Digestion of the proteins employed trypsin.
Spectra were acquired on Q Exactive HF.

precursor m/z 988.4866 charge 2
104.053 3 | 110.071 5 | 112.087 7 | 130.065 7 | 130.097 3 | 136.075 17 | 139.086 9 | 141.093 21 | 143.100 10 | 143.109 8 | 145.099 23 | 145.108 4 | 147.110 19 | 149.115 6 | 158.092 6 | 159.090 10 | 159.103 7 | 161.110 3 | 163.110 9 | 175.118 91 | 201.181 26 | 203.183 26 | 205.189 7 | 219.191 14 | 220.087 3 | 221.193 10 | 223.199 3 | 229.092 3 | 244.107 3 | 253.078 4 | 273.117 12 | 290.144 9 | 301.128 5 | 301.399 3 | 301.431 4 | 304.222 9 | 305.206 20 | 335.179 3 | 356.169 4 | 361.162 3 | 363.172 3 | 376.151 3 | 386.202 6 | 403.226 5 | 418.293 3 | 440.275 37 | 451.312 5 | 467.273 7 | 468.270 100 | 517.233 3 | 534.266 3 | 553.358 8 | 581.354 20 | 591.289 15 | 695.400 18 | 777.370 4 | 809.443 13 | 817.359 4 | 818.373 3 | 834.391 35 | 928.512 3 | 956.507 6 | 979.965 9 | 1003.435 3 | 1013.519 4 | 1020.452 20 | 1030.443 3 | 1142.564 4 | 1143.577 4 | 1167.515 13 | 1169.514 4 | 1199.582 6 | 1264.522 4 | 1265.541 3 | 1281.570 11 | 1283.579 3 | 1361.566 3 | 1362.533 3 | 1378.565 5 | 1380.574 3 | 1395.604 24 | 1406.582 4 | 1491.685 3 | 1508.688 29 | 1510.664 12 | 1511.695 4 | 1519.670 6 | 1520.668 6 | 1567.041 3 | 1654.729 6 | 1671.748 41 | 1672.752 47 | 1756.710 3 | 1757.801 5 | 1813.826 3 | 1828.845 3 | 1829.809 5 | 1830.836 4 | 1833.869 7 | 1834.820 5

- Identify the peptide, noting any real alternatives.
  (itraq8)-YLNNFGEGWGMIDR, secure, 99%

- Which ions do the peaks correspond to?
  - 468.270: b1
- 175.118: y1
- 440.275: a1
- 834.391: y7
- 1508.688: y13
- 1395.604: y12
- 1020.452: y9
- 581.354: b2
- 695.400: b3
- 136.075: imm Y
- 591.289: y5
- 1167.515: y10
- 809.443: b4
- 273.117: y2-NH3
- 1281.570: y11
- 159.090: imm W
- 979.965: prec-NH3++
- 290.144: y2
- 553.358: a2
- 112.087: imm R-NH3
- 158.092: y1-NH3
- 956.507: b5
- 386.202: y3-NH3
- 1199.582: b8
- 1378.565: y12-NH3
- 403.226: y3
- 301.128: int. GWG
- 1143.577: b7 iso1
- 1142.564: b7
- 817.359: y7-NH3
- 777.370: y6
- 1013.519: b6
- 1264.522: y11-NH3
- 244.107: int. GW
- 928.512: a5
- 229.092: int. NN
- 104.053: imm M
- 517.233: y4-NH3
- 534.266: y4
- 1491.685: y13-NH3
- 1003.435: y9-NH3

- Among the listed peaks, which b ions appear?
  b1, b2, b3, b4, b5, b6, b7 and b8.

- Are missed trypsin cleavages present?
  Missed sites: 0.

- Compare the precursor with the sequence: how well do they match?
  A theoretical m/z of 988.4855 puts the error at +1.1 ppm.

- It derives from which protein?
  Alpha-amylase (Q26193), residues 291 to 304 (other genes whose proteins hold it: 3).